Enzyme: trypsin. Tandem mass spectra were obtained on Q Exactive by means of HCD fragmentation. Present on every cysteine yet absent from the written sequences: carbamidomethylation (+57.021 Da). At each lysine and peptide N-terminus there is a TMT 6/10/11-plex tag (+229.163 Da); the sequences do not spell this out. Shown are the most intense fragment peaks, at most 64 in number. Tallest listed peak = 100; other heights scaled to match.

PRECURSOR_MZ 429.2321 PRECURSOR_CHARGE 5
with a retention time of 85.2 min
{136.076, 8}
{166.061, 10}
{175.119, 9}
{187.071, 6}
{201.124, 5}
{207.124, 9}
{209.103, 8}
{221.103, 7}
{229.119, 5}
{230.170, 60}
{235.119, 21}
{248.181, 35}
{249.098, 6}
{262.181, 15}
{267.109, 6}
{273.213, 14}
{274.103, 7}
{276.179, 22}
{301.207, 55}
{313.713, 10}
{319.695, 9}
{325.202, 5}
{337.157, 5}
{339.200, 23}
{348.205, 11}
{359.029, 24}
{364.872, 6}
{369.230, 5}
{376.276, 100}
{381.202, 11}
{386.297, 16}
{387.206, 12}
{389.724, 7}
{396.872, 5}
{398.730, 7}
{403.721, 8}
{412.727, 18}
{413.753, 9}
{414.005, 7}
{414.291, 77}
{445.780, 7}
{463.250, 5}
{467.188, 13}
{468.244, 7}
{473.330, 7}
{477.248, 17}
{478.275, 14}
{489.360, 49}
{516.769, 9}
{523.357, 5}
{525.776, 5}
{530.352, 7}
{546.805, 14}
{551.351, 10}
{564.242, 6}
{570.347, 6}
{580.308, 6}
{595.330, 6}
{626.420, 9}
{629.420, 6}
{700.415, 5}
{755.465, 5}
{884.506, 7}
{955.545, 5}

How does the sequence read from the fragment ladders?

Precursor (5+) at m/z 429.2321: neutral mass 2141.124 Da.

Take water plus a proton (19.018) as the start and read the y series from the C-terminus:
y1 376.276: +357.258 = K(+229.16)
y2 489.360: +113.084 = L/I
y3 626.420: +137.060 = H
y4 755.465: +129.045 = E
y5 884.506: +129.041 = E
y6 955.545: +71.039 = A
Interval from the last y ion to the full peptide (MH+): 1186.59 = a gap, not read here

For the b series, read from the N-terminus and start from a proton (1.007):
b1 301.207: +300.200 = A with the terminal +229.16
b2 414.291: +113.084 = L/I
b3 551.351: +137.060 = H

b 551.351 plus y 955.545 differs from the neutral mass plus two protons by 636.24 = a gap, not read here

Together the steps give ALH<gap 636.24>AEEHLK, with each open stretch written as its mass. L is written for L/I.

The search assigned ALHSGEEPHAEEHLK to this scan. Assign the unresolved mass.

636.24 Da is SGEEPH, whose residues add up to 636.250.
The whole peptide comes to 2141.127 Da, against 2141.124 measured.

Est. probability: 0.99
Annotation: y1 +K at 376.276, y2 +L at 489.360, y3 +H at 626.420, y3(2+) at 313.713, y4 +E at 755.465, y5 +E at 884.506, y6 +A at 955.545, y6(2+) at 478.275, y7(2+) +H at 546.805, y7(3+) at 364.872, y8(2+) +P at 595.330, b1 +A at 301.207, b2 +L at 414.291, b3 +H at 551.351, b3(2+) at 276.179, b4(2+) +S at 319.695, b5(2+) +G at 348.205, b6(2+) +E at 412.727, b7(2+) +E at 477.248, b8(2+) +P at 525.776, y4-H2O(2+) at 369.230, b5-H2O(2+) at 339.200, b6-H2O(2+) at 403.721, b7-H2O(2+) at 468.244, b8-H2O(2+) at 516.769, a1 at 273.213, a2 at 386.297, a3 at 523.357, internal-GE at 187.071, internal-PH-CO at 207.124, internal-HA at 209.103, internal-PH at 235.119, internal-EH-H2O at 249.098, internal-EH at 267.109, internal-SGE at 274.103, internal-HAEE at 467.188, internal-PHAEE at 564.242, cleaved tag at 230.170